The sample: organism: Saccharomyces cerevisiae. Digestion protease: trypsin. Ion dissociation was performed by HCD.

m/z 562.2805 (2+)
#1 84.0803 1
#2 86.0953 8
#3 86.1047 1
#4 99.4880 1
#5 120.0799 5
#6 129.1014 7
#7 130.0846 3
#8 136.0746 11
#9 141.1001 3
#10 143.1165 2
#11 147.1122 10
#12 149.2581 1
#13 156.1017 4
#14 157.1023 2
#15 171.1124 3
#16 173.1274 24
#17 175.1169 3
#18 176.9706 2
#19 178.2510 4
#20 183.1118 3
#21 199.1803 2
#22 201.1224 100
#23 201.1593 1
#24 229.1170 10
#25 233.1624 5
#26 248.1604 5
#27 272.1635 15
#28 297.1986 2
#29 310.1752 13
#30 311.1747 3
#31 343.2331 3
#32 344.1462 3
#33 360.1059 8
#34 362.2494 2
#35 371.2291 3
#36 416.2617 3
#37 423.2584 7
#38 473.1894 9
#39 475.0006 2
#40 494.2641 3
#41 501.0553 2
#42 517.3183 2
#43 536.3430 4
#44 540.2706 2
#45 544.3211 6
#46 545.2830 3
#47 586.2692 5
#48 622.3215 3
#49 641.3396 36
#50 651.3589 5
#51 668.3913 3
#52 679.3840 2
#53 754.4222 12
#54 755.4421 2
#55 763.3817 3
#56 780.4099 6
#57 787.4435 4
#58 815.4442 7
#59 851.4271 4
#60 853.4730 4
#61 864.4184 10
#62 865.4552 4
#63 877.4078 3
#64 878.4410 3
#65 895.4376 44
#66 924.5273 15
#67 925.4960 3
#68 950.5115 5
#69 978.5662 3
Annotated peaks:
147.11  y1
310.18  y2
423.26  y3
536.34  y4
780.41  y6
895.44  y7
229.12  b2
344.15  b3
473.19  b4
129.10  y1-H2O
130.08  y1-NH3
763.38  y6-NH3
201.12  a2
84.08  K-NH3 immonium
86.10  L/I immonium
136.07  Y immonium
ID: DIN(deam)EDILYK, probability 0.99
Intensity explained: 48%
Cleavages seen: 7 of 8
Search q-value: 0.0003
Measured neutral mass: 1122.546 Da
Order not shown by the fragments: D1-I2